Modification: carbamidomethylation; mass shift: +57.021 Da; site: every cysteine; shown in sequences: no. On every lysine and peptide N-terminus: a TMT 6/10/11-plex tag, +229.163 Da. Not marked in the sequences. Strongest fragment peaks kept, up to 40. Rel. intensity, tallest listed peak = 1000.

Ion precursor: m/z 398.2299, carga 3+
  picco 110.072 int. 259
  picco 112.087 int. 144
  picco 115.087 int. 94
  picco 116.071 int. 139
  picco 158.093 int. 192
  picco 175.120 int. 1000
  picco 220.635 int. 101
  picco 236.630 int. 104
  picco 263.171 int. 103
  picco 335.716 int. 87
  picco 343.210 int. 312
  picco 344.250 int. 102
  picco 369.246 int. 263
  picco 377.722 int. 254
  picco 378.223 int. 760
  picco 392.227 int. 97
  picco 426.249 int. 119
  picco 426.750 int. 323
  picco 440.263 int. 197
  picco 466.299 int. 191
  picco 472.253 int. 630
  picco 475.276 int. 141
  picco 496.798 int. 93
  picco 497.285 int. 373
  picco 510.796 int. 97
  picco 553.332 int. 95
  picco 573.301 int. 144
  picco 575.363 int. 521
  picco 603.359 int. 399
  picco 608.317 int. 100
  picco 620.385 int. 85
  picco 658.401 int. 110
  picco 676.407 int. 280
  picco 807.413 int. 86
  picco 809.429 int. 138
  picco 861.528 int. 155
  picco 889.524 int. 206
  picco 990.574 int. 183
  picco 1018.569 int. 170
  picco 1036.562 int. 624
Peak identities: 175.12 = y1; 472.25 = y4; 236.63 = y4++; 573.30 = y5; 807.41 = y7; 620.39 = b3; 889.52 = b6; 1018.57 = b7; 158.09 = y1-NH3; 466.30 = b2-NH3; 603.36 = b3-NH3; 861.53 = a6; 990.57 = a7; 392.23 = precursor-H2O+++; 110.07 = Imm-H; 112.09 = Imm-R-NH3
Proposed sequence: RPHTPAER (confidence 98%)
Mods: only the fixed ones; Molecular formula: C48[13C]4H86N17[15N]O14; Calculated monoisotopic mass: 1191.6675 Da; Error: +0.3 ppm; Cleavages seen: 5 of 7; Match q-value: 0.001; Observed mass: 1191.668 Da

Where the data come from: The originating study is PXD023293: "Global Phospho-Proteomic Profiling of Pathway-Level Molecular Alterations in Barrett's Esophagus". The material is from Homo sapiens. Recorded for this sample: material: esophageal biopsy; multiplexed: Barrett's esophagus, paired adjacent normal and non-Barrett's control biopsies. Enzymatic digestion was performed using trypsin. Measurements were performed with Q Exactive HF-X as the instrument. Fragments with a clear isotope pattern were recalculated as singly charged ions.